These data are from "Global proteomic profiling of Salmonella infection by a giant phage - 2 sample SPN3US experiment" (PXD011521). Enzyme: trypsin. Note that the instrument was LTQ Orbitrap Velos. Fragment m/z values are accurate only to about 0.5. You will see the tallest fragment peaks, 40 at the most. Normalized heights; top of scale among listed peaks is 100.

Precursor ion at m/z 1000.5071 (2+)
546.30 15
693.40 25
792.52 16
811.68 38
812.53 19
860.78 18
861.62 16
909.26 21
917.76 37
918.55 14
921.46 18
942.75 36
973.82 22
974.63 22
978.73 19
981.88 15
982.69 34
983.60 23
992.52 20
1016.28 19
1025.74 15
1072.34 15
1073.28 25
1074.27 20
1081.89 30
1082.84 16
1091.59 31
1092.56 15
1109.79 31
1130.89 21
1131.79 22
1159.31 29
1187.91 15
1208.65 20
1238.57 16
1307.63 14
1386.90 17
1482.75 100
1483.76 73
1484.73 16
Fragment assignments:
546.30  y6
693.40  y7 +F
792.52  y8 +V
921.46  y9 +E
992.52  y10 +A
1091.59  y11 +V
1238.57  y12 +F
1482.75  y14 +PF
1208.65  b10
1307.63  b11 +V
1092.56  y11 M+1
1483.76  y14 M+1
Peptide call: (ac)-FLSQPFFVAEVFTGSPGK
Certainty: 40%
Measured neutral mass: 1999.000 Da